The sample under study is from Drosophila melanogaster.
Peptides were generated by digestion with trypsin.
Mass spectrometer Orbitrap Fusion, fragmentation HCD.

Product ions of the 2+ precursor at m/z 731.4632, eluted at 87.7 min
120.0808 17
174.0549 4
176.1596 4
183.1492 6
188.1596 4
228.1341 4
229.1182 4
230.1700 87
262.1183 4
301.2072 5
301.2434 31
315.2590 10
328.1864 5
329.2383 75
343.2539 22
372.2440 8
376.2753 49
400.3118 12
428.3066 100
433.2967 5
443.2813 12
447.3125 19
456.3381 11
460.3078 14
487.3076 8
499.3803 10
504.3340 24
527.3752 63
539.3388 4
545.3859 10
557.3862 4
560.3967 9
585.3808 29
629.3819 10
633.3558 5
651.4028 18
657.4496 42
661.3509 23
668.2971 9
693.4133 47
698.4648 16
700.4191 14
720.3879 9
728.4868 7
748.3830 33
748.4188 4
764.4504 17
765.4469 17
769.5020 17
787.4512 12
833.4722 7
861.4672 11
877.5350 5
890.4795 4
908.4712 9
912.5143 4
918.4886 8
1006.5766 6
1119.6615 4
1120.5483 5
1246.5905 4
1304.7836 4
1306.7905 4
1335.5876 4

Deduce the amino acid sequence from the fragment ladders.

With m/z 731.4632 and charge 2+, the precursor has a neutral mass of 1460.912 Da.

y series from the C-terminal end, starting value H2O + H+ (19.018):
y1 376.2753: +357.2575 = K(+229.16)
y2 539.3388: +163.0635 = Y
y4 693.4133: +154.0745 = a gap (could be G + P, in either order)
y5 764.4504: +71.0371 = A
y6 877.5350: +113.0846 = L/I
y7 1006.5766: +129.0416 = E
y8 1119.6615: +113.0849 = L/I
Whole peptide (MH+) minus the last y ion: 342.26 = L/I with the terminal +229.16

b ladder (N-terminus first), start = proton (1.007):
b1 343.2539: +342.2466 = L/I with the terminal +229.16
b2 456.3381: +113.0842 = L/I
b3 585.3808: +129.0427 = E
b4 698.4648: +113.0840 = L/I
b5 769.5020: +71.0372 = A

Reading, N- to C-terminus: [TMT6plex]-LLELA<gap 154.0745>YK[TMT6plex] (unresolved stretches are given as masses). I and L are not distinguished.

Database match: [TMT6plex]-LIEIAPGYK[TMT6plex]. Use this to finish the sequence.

The gap of 154.0745 is PG, calculated 154.074.
Whole peptide: calculated 1460.901 Da, measured 1460.912.

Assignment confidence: fairly high, 90%
Annotated peaks: 230.1700 (whole tag), 315.2590 (a(1)+), 343.2539 (b(1)+), 376.2753 (y(1)+), 456.3381 (b(2)+), 539.3388 (y(2)+), 557.3862 (a(3)+), 585.3808 (b(3)+), 693.4133 (y(4)+), 698.4648 (b(4)+), 764.4504 (y(5)+), 769.5020 (b(5)+), 877.5350 (y(6)+), 1006.5766 (y(7)+), 1119.6615 (y(8)+)